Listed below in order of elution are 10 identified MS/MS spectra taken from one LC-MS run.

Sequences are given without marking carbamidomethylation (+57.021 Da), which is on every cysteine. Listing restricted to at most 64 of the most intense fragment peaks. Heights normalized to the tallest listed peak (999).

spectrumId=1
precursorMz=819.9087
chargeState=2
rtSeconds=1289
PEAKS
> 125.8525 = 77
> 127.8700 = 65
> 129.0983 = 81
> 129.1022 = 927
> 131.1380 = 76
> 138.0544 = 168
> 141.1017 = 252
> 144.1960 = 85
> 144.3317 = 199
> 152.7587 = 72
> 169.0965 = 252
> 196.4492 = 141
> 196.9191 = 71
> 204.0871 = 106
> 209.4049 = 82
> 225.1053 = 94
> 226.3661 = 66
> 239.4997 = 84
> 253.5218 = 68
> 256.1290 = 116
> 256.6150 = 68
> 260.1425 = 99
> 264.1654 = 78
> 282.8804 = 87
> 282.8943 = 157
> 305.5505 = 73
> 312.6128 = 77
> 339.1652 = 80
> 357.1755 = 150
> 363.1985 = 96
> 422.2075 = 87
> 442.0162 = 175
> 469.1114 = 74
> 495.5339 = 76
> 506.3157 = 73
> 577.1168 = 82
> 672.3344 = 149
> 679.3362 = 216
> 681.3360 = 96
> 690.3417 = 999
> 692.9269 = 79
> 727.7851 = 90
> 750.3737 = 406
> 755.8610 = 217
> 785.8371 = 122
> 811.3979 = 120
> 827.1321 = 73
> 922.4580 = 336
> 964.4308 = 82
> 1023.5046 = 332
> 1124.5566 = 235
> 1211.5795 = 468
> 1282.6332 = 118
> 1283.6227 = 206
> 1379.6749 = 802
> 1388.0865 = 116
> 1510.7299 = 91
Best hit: KMPASTTTAASGTATSR
Match confidence: near certain, 99%
Competing matches: -
Explained peaks:
| m/z | ion |
|---|---|
| 363.1985 | y(3) |
| 679.3362 | y(7) |
| 750.3737 | y(8) |
| 922.4580 | y(10) |
| 1023.5046 | y(11) |
| 1124.5566 | y(12) |
| 1211.5795 | y(13) |
| 1282.6332 | y(14) |
| 1379.6749 | y(15) |
| 690.3417 | y(15)++ |
| 755.8610 | y(16)++ |
| 260.1425 | b(2) |
| 681.3360 | y(15)-H2O++ |
| 811.3979 | precursor-NH3++ |
| 141.1017 | internal PA-CO |
| 169.0965 | internal PA |
| 256.1290 | internal PAS |
| 357.1755 | internal PAST |

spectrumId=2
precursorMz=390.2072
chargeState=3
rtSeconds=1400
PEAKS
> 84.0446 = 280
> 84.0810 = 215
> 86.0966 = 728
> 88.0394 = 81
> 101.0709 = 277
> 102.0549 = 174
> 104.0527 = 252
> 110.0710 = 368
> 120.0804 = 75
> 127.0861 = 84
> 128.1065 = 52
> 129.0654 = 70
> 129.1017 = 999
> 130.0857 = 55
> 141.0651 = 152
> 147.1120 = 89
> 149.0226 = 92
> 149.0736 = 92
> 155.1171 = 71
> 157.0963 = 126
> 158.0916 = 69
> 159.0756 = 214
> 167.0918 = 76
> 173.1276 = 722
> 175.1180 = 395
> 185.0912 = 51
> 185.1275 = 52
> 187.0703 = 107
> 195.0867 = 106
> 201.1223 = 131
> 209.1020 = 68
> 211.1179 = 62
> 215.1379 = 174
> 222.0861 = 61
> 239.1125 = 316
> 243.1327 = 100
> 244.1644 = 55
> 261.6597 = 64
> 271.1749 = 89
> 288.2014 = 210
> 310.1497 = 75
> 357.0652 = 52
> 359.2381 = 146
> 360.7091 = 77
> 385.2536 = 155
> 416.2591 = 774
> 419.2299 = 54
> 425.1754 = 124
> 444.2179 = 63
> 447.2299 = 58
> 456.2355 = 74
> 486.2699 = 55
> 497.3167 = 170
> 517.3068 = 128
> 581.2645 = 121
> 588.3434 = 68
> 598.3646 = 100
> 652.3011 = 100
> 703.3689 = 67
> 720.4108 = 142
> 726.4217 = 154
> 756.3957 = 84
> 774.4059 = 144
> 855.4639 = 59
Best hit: GVTHADATGALR
Match confidence: near certain, 99%
Competing matches: -
Explained peaks:
| m/z | ion |
|---|---|
| 175.1180 | y(1) |
| 288.2014 | y(2) |
| 359.2381 | y(3) |
| 416.2591 | y(4) |
| 517.3068 | y(5) |
| 588.3434 | y(6) |
| 703.3689 | y(7) |
| 774.4059 | y(8) |
| 456.2355 | y(9)++ |
| 157.0963 | b(2) |
| 581.2645 | b(6) |
| 652.3011 | b(7) |
| 158.0916 | y(1)-NH3 |
| 271.1749 | y(2)-NH3 |
| 756.3957 | y(8)-H2O |
| 447.2299 | y(9)-H2O++ |
| 129.1017 | a(2) |
| 101.0709 | internal GA-CO |
| 129.0654 | internal GA |
| 141.0651 | internal TG-H2O |
| 159.0756 | internal TG |
| 173.1276 | internal VT-CO |
| 185.1275 | internal AL |
| 187.0703 | internal AD |
| 201.1223 | internal VT |
| 209.1020 | internal HA |
| 211.1179 | internal TH-CO |
| 239.1125 | internal TH |
| 310.1497 | internal THA |
| 425.1754 | internal THAD |
| 86.0966 | immonium L/I |
| 88.0394 | immonium D |
| 110.0710 | immonium H |

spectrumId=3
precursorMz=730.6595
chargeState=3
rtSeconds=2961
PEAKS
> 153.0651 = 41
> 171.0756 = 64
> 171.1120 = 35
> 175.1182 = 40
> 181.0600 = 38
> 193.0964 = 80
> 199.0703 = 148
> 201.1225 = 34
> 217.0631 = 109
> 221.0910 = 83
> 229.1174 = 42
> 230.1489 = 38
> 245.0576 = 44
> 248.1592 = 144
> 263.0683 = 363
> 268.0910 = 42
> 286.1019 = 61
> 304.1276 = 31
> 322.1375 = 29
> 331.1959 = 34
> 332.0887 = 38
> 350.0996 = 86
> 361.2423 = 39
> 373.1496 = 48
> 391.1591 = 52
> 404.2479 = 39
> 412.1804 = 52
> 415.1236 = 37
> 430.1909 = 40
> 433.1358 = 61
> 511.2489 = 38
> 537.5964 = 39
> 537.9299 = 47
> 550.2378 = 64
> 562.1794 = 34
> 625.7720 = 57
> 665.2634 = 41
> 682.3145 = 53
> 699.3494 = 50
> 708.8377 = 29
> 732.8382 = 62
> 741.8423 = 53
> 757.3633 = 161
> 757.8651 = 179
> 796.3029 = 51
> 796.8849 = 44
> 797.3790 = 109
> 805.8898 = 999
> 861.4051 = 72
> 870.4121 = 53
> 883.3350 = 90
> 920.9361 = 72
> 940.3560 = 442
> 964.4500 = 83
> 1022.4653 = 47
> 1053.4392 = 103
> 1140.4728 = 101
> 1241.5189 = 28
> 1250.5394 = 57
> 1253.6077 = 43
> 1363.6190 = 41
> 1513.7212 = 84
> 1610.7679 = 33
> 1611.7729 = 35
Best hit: M(ox)DSTEPPYSENRYNEITK
Match confidence: near certain, 99%
Competing matches: -
Explained peaks:
| m/z | ion |
|---|---|
| 248.1592 | y(2) |
| 361.2423 | y(3) |
| 1253.6077 | y(10) |
| 708.8377 | y(11)++ |
| 1513.7212 | y(12) |
| 757.3633 | y(12)++ |
| 1610.7679 | y(13) |
| 805.8898 | y(13)++ |
| 870.4121 | y(14)++ |
| 920.9361 | y(15)++ |
| 964.4500 | y(16)++ |
| 263.0683 | b(2) |
| 350.0996 | b(3) |
| 230.1489 | y(2)-H2O |
| 796.8849 | y(13)-H2O++ |
| 797.3790 | y(13)-NH3++ |
| 861.4051 | y(14)-H2O++ |
| 199.0703 | b(2)-CH4SO |
| 245.0576 | b(2)-H2O |
| 286.1019 | b(3)-CH4SO |
| 332.0887 | b(3)-H2O |
| 433.1358 | b(4)-H2O |
| 562.1794 | b(5)-H2O |
| 757.8651 | y(12)++ iso1 |
| 1611.7729 | y(13) iso1 |

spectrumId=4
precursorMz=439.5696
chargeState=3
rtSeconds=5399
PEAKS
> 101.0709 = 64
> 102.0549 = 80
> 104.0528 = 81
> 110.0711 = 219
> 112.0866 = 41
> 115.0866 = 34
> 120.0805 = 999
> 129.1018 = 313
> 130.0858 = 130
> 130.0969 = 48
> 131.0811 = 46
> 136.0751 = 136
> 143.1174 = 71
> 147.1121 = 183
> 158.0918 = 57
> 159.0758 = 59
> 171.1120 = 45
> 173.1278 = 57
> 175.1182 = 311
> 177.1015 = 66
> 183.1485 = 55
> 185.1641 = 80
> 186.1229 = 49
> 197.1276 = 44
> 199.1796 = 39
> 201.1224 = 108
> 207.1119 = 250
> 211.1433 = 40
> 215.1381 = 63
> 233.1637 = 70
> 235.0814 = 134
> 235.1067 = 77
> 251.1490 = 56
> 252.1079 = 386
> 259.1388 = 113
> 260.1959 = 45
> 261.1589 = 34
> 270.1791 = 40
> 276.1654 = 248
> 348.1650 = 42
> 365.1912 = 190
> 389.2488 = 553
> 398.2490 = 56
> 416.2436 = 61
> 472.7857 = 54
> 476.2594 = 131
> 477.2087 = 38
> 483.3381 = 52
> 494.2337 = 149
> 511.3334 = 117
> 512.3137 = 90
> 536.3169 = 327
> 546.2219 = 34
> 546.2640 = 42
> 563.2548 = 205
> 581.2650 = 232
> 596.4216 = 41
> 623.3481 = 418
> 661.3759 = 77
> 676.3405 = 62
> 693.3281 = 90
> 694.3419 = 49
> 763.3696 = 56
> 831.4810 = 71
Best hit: NHLESLSFLTR
Match confidence: near certain, 99%
Competing matches: -
Explained peaks:
| m/z | ion |
|---|---|
| 175.1182 | y(1) |
| 276.1654 | y(2) |
| 389.2488 | y(3) |
| 536.3169 | y(4) |
| 623.3481 | y(5) |
| 252.1079 | b(2) |
| 365.1912 | b(3) |
| 494.2337 | b(4) |
| 581.2650 | b(5) |
| 694.3419 | b(6) |
| 158.0918 | y(1)-NH3 |
| 259.1388 | y(2)-NH3 |
| 186.1229 | y(3)-H2O++ |
| 235.0814 | b(2)-NH3 |
| 348.1650 | b(3)-NH3 |
| 477.2087 | b(4)-NH3 |
| 563.2548 | b(5)-H2O |
| 676.3405 | b(6)-H2O |
| 763.3696 | b(7)-H2O |
| 173.1278 | internal SL-CO |
| 197.1276 | internal LT-H2O |
| 201.1224 | internal SL |
| 207.1119 | internal SF-CO |
| 215.1381 | internal LT |
| 233.1637 | internal FL-CO |
| 235.1067 | internal SF |
| 251.1490 | internal HL |
| 261.1589 | internal FL |
| 102.0549 | immonium E |
| 110.0711 | immonium H |
| 112.0866 | immonium R-NH3 |
| 120.0805 | immonium F |

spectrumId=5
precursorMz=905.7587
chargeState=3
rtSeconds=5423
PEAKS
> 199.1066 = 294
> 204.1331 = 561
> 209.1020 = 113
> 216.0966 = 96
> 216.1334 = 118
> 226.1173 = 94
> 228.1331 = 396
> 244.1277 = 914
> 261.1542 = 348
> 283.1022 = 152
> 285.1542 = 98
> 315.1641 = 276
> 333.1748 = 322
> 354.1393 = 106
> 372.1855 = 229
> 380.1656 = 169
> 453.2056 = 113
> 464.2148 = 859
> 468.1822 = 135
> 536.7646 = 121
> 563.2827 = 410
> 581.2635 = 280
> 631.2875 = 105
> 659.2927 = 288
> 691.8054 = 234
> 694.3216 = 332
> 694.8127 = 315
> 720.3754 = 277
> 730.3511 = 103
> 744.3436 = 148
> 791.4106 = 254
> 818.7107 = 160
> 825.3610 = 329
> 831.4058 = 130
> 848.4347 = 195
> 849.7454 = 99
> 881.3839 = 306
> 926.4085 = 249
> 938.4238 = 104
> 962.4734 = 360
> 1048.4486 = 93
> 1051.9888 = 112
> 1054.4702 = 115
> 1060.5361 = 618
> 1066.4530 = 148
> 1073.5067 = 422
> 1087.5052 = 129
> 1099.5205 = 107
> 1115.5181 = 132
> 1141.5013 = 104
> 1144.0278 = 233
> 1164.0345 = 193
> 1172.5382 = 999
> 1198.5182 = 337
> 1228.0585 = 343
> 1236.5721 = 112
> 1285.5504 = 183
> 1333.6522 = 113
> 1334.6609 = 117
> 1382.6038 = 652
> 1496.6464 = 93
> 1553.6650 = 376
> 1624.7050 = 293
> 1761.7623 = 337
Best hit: SGVQGGGANLIHAGNPSGSQTMMVMEGK
Match confidence: near certain, 99%
Competing matches: -
Explained peaks:
| m/z | ion |
|---|---|
| 204.1331 | y(2) |
| 333.1748 | y(3) |
| 464.2148 | y(4) |
| 563.2827 | y(5) |
| 694.3216 | y(6) |
| 825.3610 | y(7) |
| 926.4085 | y(8) |
| 1054.4702 | y(9) |
| 1141.5013 | y(10) |
| 1198.5182 | y(11) |
| 1285.5504 | y(12) |
| 1382.6038 | y(13) |
| 691.8054 | y(13)++ |
| 1496.6464 | y(14) |
| 1553.6650 | y(15) |
| 1624.7050 | y(16) |
| 1761.7623 | y(17) |
| 881.3839 | y(17)++ |
| 1115.5181 | y(22)++ |
| 1144.0278 | y(23)++ |
| 1172.5382 | y(24)++ |
| 1236.5721 | y(25)++ |
| 244.1277 | b(3) |
| 372.1855 | b(4) |
| 1333.6522 | b(15) |
| 831.4058 | b(19)++ |
| 315.1641 | y(3)-H2O |
| 1164.0345 | y(24)-NH3++ |
| 1228.0585 | y(25)-NH3++ |
| 226.1173 | b(3)-H2O |
| 216.1334 | a(3) |
| 209.1020 | internal HA |
| 216.0966 | internal SQ |
| 228.1331 | internal VQ |
| 285.1542 | internal GVQ |
| 380.1656 | internal HAGN |
| 1334.6609 | b(15) iso1 |

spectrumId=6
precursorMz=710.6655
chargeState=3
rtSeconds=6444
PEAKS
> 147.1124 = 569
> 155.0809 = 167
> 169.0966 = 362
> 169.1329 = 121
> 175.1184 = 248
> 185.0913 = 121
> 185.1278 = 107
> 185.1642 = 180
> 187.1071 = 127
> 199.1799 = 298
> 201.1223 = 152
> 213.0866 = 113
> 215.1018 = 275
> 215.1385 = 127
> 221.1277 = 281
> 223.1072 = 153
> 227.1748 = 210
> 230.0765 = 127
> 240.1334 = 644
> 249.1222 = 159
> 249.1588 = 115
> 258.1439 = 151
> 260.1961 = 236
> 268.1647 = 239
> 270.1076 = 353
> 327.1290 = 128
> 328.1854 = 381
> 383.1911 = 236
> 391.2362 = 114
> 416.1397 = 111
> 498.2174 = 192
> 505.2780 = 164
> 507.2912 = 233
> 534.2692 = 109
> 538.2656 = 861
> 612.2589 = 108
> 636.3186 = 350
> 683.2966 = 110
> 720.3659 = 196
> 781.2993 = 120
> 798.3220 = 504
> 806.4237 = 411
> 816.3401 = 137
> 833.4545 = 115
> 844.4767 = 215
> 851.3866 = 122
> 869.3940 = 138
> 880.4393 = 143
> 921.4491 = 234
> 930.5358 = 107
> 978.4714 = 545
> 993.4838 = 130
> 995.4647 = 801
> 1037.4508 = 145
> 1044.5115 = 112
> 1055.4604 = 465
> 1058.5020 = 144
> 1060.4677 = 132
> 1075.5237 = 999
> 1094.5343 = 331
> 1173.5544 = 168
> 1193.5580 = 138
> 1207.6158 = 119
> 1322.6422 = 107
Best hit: EKPAVDDNADPGDGLMNMLK
Match confidence: near certain, 99%
Competing matches: -
Explained peaks:
| m/z | ion |
|---|---|
| 147.1124 | y(1) |
| 260.1961 | y(2) |
| 391.2362 | y(3) |
| 505.2780 | y(4) |
| 636.3186 | y(5) |
| 806.4237 | y(7) |
| 921.4491 | y(8) |
| 978.4714 | y(9) |
| 1075.5237 | y(10) |
| 538.2656 | y(10)++ |
| 258.1439 | b(2) |
| 869.3940 | b(8) |
| 1055.4604 | b(10) |
| 1058.5020 | y(10)-NH3 |
| 240.1334 | b(2)-H2O |
| 169.0966 | b(3)-H2O++ |
| 507.2912 | b(5)-H2O |
| 851.3866 | b(8)-H2O |
| 1037.4508 | b(10)-H2O |
| 155.0809 | internal PG |
| 185.0913 | internal DP-CO |
| 187.1071 | internal VD-CO |
| 213.0866 | internal DP |
| 215.1018 | internal VD |
| 230.0765 | internal DN |
| 268.1647 | internal PAV |
| 270.1076 | internal DPG |
| 327.1290 | internal PGDG |
| 383.1911 | internal PAVD |
| 416.1397 | internal DDNA |
| 498.2174 | internal PAVDD |
| 612.2589 | internal PAVDDN |

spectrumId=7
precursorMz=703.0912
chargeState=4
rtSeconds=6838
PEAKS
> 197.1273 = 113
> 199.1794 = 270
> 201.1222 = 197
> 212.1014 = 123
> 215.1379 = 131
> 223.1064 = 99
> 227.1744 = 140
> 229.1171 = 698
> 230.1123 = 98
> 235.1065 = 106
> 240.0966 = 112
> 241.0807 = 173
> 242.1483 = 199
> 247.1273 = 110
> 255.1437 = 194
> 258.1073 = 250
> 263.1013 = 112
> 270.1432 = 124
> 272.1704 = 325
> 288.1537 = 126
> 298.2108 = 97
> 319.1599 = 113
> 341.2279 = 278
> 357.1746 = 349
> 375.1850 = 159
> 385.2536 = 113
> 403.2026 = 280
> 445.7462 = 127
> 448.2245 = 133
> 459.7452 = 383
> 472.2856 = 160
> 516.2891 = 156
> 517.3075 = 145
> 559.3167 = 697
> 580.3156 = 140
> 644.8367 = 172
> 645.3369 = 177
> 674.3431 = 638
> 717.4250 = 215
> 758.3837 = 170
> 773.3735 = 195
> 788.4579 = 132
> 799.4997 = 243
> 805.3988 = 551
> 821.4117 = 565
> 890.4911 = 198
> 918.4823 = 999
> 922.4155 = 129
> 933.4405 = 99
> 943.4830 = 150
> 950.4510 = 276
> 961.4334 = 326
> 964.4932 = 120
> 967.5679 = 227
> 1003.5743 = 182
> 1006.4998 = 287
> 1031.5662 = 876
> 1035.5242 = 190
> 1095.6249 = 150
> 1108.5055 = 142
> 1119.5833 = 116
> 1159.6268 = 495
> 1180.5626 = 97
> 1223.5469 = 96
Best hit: KGDVLNMHYTGKLEDGTEFDSSIPR
Match confidence: very likely, 90%
Competing matches: -
Explained peaks:
| m/z | ion |
|---|---|
| 272.1704 | y(2) |
| 385.2536 | y(3) |
| 472.2856 | y(4) |
| 559.3167 | y(5) |
| 674.3431 | y(6) |
| 821.4117 | y(7) |
| 950.4510 | y(8) |
| 1223.5469 | y(11) |
| 758.3837 | b(7) |
| 448.2245 | b(8)++ |
| 255.1437 | y(2)-NH3 |
| 270.1432 | internal SSI-H2O |
| 288.1537 | internal SSI |

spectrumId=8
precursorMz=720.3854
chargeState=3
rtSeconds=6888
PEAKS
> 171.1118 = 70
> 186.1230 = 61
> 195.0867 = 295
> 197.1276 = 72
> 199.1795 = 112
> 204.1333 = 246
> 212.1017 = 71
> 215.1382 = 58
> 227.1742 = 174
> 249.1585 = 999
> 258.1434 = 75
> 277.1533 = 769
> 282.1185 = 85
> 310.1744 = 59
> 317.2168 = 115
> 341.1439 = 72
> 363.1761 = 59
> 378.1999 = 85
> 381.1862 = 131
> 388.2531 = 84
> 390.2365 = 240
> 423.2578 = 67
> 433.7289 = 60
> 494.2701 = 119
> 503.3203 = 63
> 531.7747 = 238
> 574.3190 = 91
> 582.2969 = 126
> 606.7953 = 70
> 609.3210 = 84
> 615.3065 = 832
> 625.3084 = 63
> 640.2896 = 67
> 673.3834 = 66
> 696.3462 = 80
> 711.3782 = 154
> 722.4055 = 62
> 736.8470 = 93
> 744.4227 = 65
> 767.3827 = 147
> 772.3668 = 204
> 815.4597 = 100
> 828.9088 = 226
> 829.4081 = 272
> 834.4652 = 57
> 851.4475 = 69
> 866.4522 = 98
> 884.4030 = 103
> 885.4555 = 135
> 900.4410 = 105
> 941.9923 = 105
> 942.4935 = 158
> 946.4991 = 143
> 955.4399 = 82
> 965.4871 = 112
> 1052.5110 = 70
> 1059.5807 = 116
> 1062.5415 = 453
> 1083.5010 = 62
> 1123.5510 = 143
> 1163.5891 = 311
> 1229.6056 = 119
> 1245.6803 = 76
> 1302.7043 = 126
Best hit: YLLLLAAGDPREEVSGEAQK
Match confidence: very likely, 90%
Competing matches: -
Explained peaks:
| m/z | ion |
|---|---|
| 1229.6056 | y(11) |
| 615.3065 | y(11)++ |
| 736.8470 | y(14)++ |
| 772.3668 | y(15)++ |
| 828.9088 | y(16)++ |
| 885.4555 | y(17)++ |
| 941.9923 | y(18)++ |
| 277.1533 | b(2) |
| 390.2365 | b(3) |
| 503.3203 | b(4) |
| 258.1434 | y(2)-NH3 |
| 829.4081 | y(8)-H2O |
| 606.7953 | y(11)-NH3++ |
| 249.1585 | a(2) |
| 199.1795 | internal LL-CO |
| 227.1742 | internal LL |
| 341.1439 | internal AGDP |
| 942.4935 | y(18)++ iso1 |

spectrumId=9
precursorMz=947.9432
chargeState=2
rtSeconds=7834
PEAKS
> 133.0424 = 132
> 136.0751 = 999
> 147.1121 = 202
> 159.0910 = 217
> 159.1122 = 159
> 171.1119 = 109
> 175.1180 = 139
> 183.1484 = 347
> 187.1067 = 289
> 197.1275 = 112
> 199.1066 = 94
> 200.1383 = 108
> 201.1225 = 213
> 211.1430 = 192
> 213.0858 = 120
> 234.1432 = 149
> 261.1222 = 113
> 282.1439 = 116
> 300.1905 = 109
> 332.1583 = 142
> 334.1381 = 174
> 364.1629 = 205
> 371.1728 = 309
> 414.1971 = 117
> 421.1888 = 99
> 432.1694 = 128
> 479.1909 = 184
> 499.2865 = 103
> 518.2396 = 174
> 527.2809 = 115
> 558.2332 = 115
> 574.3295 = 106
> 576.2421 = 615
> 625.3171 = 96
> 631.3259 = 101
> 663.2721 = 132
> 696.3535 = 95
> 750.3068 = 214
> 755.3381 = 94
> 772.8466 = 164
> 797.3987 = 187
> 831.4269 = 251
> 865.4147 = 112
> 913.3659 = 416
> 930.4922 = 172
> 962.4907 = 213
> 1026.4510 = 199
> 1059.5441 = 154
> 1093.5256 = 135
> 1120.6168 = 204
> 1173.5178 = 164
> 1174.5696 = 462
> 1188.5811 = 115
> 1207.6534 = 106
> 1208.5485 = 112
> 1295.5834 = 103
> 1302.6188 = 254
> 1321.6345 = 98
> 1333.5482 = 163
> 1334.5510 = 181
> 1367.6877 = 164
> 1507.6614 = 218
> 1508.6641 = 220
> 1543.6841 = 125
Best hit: NMWAAFPPDVAGNVDYK
Match confidence: very likely, 90%
Competing matches: -
Explained peaks:
| m/z | ion |
|---|---|
| 147.1121 | y(1) |
| 1174.5696 | y(11) |
| 1321.6345 | y(12) |
| 432.1694 | b(3) |
| 136.0751 | immonium Y |
| 159.0910 | immonium W |

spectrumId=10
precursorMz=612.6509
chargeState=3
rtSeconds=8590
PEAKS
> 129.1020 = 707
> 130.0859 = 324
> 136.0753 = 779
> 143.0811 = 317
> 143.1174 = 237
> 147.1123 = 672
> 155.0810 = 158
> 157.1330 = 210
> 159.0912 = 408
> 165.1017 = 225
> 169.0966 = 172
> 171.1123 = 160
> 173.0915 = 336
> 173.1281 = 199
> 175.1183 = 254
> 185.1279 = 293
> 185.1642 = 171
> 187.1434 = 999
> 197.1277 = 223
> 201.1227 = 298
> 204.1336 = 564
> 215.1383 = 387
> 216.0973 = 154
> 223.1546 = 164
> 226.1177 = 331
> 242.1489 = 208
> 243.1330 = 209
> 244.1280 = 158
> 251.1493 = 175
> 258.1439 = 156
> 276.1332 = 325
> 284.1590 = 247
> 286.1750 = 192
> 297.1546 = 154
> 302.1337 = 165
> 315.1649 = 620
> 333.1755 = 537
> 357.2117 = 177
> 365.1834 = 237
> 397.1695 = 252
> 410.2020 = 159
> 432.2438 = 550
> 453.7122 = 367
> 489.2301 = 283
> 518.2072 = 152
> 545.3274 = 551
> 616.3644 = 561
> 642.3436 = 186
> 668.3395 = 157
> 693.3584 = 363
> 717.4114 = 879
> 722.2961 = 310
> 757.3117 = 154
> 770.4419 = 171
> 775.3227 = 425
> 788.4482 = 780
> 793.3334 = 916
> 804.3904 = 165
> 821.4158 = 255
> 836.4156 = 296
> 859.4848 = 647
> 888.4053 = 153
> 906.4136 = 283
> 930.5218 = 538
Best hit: FQDTTEALAAATALVEGK
Match confidence: near certain, 99%
Competing matches: -
Explained peaks:
| m/z | ion |
|---|---|
| 147.1123 | y(1) |
| 204.1336 | y(2) |
| 333.1755 | y(3) |
| 432.2438 | y(4) |
| 545.3274 | y(5) |
| 616.3644 | y(6) |
| 717.4114 | y(7) |
| 788.4482 | y(8) |
| 859.4848 | y(9) |
| 930.5218 | y(10) |
| 276.1332 | b(2) |
| 722.2961 | b(6) |
| 793.3334 | b(7) |
| 906.4136 | b(8) |
| 129.1020 | y(1)-H2O |
| 130.0859 | y(1)-NH3 |
| 315.1649 | y(3)-H2O |
| 770.4419 | y(8)-H2O |
| 836.4156 | y(17)-NH3++ |
| 775.3227 | b(7)-H2O |
| 888.4053 | b(8)-H2O |
| 143.0811 | internal AA |
| 155.0810 | internal AT-H2O |
| 157.1330 | internal AL-CO |
| 173.0915 | internal AT |
| 185.1279 | internal AL |
| 226.1177 | internal AAT-H2O |
| 244.1280 | internal AAT |
| 286.1750 | internal TAL |
| 302.1337 | internal TEA |
| 357.2117 | internal ATAL |

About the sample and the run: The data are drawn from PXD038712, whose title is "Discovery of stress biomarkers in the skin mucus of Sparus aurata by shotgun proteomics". The origin of the sample is Sparus aurata. Gilthead seabream were exposed to mild and more intense levels of different stressors (overcrowding, repeated net-handling, hypoxia) in triplicate tanks, with four fish per tank sampled. Skin mucus proteomes were profiled by shotgun proteomics to find minimally invasive stress biomarkers and stress-related pathway changes. Sample conditions: material: skin mucus; treatment: hypoxia. Cleaved with trypsin. Spectra from Q Exactive.